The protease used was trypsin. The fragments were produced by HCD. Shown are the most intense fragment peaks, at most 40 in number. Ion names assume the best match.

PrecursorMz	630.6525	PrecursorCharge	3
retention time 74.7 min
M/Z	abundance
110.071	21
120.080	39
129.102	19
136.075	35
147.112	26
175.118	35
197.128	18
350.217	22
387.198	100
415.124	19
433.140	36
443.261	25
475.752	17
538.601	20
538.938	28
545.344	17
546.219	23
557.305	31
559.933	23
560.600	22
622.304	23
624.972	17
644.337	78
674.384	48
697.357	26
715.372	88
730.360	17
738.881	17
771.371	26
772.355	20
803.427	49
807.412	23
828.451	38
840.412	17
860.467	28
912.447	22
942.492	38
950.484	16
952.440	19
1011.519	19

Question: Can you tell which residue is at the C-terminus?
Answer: K, lysine.

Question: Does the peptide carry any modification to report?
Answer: Yes. Modification entry: oxidation on M4.

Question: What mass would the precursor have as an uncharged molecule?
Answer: Taking the proton mass 1.00728 off the m/z and then multiplying by 3 gives 1888.936 Da.

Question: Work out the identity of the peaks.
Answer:
ion	m/z
y1	147.112
y4	545.344
y5	674.384
y6	803.427
y7	950.484
y7 2+	475.752
y13 3+	559.933
b3	350.217
b6	697.357
y1-H2O	129.102
precursor-NH3 3+	624.972
imm. H	110.071
imm. F	120.080

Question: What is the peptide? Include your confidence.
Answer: VLHM[Oxidation]LSENFEEEIRK
Reliability: high